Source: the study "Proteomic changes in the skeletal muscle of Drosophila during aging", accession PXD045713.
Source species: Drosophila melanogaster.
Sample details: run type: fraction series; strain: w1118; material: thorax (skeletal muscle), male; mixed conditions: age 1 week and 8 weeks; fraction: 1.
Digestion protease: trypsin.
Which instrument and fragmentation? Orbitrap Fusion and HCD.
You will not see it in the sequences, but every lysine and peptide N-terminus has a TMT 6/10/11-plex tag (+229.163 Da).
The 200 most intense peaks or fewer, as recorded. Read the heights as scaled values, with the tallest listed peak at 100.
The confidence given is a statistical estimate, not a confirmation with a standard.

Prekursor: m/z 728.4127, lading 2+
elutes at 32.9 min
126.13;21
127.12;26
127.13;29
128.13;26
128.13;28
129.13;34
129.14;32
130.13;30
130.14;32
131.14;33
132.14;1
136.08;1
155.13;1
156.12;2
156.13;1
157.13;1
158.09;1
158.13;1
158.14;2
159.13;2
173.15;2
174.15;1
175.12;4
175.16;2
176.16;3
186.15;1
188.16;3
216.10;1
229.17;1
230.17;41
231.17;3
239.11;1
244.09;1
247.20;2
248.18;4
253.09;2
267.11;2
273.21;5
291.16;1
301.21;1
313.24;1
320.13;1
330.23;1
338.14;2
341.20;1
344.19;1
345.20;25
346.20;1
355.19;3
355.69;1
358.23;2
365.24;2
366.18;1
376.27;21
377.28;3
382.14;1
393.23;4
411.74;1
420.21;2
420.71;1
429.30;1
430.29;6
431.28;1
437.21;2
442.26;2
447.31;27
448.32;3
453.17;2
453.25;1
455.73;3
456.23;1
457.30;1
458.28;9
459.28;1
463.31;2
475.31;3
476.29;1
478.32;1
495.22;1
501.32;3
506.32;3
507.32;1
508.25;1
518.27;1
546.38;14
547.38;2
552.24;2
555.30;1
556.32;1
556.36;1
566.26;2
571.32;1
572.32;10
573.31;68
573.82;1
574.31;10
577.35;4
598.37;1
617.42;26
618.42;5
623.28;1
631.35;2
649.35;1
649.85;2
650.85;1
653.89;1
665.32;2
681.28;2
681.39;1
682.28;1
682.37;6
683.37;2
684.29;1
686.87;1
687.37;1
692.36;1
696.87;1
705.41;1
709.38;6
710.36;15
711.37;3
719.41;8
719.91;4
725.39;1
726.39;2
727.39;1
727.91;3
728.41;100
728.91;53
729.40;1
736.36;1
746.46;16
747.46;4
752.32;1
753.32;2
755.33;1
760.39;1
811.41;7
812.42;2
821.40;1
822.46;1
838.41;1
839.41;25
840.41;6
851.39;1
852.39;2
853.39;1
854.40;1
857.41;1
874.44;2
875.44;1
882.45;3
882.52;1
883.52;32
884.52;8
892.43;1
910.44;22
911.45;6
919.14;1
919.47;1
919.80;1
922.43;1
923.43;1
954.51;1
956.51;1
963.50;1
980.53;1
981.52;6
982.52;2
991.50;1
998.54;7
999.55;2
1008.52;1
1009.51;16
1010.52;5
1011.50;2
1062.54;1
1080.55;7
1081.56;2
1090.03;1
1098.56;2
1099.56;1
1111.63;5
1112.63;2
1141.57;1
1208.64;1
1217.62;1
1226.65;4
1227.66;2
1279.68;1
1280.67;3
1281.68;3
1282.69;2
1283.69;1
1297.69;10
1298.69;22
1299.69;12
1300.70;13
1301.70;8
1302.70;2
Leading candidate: DLDHEAVAK
Probability: 99%
Mods: only the fixed ones; Formula: C58[13C]8H108N14[15N]2O20; Calculated monoisotopic mass: 1454.8135 Da; Precursor mass error: -1.8 ppm; Observed mass: 1454.811 Da
Explained peaks:
m/z 126.13: reporter ion
m/z 127.12: reporter ion
m/z 127.13: reporter ion
m/z 128.13: reporter ion
m/z 128.13: reporter ion
m/z 129.13: reporter ion
m/z 129.14: reporter ion
m/z 130.13: reporter ion
m/z 130.14: reporter ion
m/z 131.14: reporter ion
m/z 132.14: reporter ion M+1
m/z 230.17: tag ion
m/z 231.17: tag ion M+1
m/z 239.11: int(HE-CO)
m/z 253.09: int(DH)
m/z 267.11: int(HE)
m/z 320.13: int(HEA-H2O)
m/z 338.14: int(HEA)
m/z 345.20: b1
m/z 346.20: b1 M+1
m/z 355.69: b4++
m/z 366.18: int(LDH)
m/z 376.27: y1
m/z 377.28: y1 M+1
m/z 382.14: int(DHE)
m/z 420.21: b5++
m/z 420.71: b5++ M+1
m/z 429.30: y2-H2O
m/z 430.29: a2
m/z 437.21: int(HEAV)
m/z 442.26: y6++
m/z 447.31: y2
m/z 448.32: y2 M+1
m/z 453.17: int(DHEA)
m/z 455.73: b6++
m/z 456.23: b6++ M+1
m/z 458.28: b2
m/z 495.22: int(LDHE)
m/z 546.38: y3
m/z 547.38: y3 M+1
m/z 555.30: b3-H2O
m/z 556.32: y8++
m/z 573.31: b3
m/z 574.31: b3 M+1
m/z 617.42: y4
m/z 618.42: y4 M+1
m/z 682.37: a4
m/z 683.37: a4 M+1
m/z 692.36: b4-H2O
m/z 710.36: b4
m/z 711.37: b4 M+1
m/z 719.41: precursor-H2O++
m/z 719.91: precursor-H2O++ M+1
m/z 728.41: precursor++
m/z 728.91: precursor++ M+1
m/z 746.46: y5
m/z 747.46: y5 M+1
m/z 811.41: a5
m/z 812.42: a5 M+1
m/z 821.40: b5-H2O
m/z 839.41: b5
m/z 840.41: b5 M+1
m/z 882.45: a6
m/z 883.52: y6
m/z 884.52: y6 M+1
m/z 892.43: b6-H2O
m/z 910.44: b6
m/z 911.45: b6 M+1
m/z 980.53: y7-H2O
m/z 981.52: y7-NH3
m/z 982.52: y7-NH3 M+1
m/z 991.50: b7-H2O
m/z 998.54: y7
m/z 999.55: y7 M+1
m/z 1009.51: b7
m/z 1010.52: b7 M+1
m/z 1062.54: b8-H2O
m/z 1080.55: b8
m/z 1081.56: b8 M+1
m/z 1111.63: y8
m/z 1112.63: y8 M+1